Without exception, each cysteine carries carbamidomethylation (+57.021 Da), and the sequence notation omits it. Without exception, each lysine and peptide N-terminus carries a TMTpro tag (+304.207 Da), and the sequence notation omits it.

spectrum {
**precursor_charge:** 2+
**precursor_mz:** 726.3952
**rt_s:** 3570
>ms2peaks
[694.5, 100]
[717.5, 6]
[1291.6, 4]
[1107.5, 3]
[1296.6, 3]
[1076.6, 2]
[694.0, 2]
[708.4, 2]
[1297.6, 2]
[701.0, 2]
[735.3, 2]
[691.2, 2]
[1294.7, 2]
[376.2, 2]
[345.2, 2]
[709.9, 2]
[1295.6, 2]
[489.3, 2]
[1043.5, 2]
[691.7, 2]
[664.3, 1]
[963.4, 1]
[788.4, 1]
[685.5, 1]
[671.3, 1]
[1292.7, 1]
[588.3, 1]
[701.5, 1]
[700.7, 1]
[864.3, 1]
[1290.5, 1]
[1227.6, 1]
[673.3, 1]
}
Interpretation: ALVEAGM[Oxidation]DVAR 90%
Modifications: oxidation on M7
Monoisotopic mass: 1450.7775 Da
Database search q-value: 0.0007
Precursor neutral mass: 1450.776 Da
Order not shown by the fragments: V3-E4, G6-D8, V9-R11
Peak assignments: 345.2 (y3), 489.3 (b2), 717.5 (b4), 735.3 (y7), 788.4 (b5), 1076.6 (y10), 1107.5 (b8)

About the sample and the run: The specimen is from Streptomyces formicae. Sample details: material: whole-cell biomass; medium: SFM agar; time: 5 days growth. The proteins had been digested by trypsin. For these measurements the instrument was Orbitrap Eclipse and fragmentation was done by CID. Fragment m/z values are accurate only to about 0.5.